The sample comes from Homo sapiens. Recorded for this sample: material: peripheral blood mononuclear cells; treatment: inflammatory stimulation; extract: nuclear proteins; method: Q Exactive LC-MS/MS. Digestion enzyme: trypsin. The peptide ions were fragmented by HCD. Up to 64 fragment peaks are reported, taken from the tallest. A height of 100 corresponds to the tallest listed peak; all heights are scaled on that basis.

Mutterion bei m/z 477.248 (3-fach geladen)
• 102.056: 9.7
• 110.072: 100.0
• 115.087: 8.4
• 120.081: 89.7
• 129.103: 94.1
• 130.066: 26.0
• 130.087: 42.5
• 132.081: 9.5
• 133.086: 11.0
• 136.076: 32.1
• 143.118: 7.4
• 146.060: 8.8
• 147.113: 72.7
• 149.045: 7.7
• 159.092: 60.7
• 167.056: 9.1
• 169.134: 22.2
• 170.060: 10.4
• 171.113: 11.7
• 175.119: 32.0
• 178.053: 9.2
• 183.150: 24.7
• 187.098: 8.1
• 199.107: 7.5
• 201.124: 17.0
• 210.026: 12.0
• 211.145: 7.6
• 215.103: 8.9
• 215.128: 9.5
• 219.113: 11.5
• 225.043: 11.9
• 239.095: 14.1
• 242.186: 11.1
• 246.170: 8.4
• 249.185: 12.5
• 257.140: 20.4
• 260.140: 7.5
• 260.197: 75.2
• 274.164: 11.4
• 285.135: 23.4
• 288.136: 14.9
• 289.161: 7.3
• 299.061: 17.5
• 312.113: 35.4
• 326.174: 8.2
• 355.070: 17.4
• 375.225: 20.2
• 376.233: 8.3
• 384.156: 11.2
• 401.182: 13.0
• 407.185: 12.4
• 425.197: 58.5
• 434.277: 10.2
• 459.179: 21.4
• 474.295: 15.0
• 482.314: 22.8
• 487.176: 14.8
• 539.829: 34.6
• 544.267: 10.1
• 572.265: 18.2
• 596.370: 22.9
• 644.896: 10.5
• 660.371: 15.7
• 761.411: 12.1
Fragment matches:
- 147.113: y(1) +K
- 260.197: y(2) +L
- 375.225: y(3) +D
- 474.295: y(4) +V
- 660.371: y(5) +W
- 288.136: b(2) +[Carbamyl]-IM
- 425.197: b(3) +H
- 572.265: b(4) +F
- 130.087: y(1)-NH3
- 242.186: y(2)-H2O
- 407.185: b(3)-H2O
- 129.103: a(1)
- 260.140: a(2)
- 544.267: a(4)
- 171.113: internal PT-CO
- 199.107: internal PT
- 215.103: internal VD
- 257.140: internal HF-CO
- 285.135: internal HF
- 401.182: internal WVD
- 110.072: imm(H)
- 120.081: imm(F)
- 159.092: imm(W)
Rank 1: [Carbamyl]-IMHFPTWVDLK (confidence 0.99)
Modifications: carbamylation on the N-terminus
Theoretical neutral mass: 1428.7224 Da
Share of listed intensity explained: 57%
Species: Homo sapiens